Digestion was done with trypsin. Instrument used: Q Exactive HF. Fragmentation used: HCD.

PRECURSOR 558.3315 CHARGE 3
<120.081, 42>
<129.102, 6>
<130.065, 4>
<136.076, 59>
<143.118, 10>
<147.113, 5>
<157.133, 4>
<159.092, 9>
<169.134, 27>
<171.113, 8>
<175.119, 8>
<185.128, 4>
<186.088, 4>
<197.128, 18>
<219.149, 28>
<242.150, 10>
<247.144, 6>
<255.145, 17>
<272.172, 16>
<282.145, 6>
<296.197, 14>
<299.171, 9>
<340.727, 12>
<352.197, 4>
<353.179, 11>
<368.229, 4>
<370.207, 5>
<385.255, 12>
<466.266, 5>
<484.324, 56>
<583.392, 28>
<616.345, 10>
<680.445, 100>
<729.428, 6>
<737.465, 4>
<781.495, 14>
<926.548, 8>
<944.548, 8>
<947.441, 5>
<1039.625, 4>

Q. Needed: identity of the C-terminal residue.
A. R = arginine.

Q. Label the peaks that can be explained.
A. 175.119 is y1+ +R; 272.172 is y2+ +P; 385.255 is y3+ +L; 484.324 is y4+ +V; 583.392 is y5+ +V; 680.445 is y6+ +P; 340.727 is y6++; 781.495 is y7+ +T; 944.548 is y8+ +Y; 247.144 is b2+ +FV; 616.345 is b6+; 729.428 is b7+ +L; 255.145 is y2-NH3+; 368.229 is y3-NH3+; 926.548 is y8-H2O+; 1039.625 is y9-H2O+; 219.149 is a2+; 143.118 is internal-GL-CO; 157.133 is internal-LA-CO; 169.134 is internal-PV-CO; 171.113 is internal-GL; 185.128 is internal-LA; 186.088 is internal-QG; 197.128 is internal-PV; 242.150 is internal-GLA; 296.197 is internal-PVV; 299.171 is internal-QGL; 370.207 is internal-QGLA; 120.081 is imm. F; 136.076 is imm. Y

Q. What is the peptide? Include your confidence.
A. FVQGLALYTPVVLPR
How sure: 99%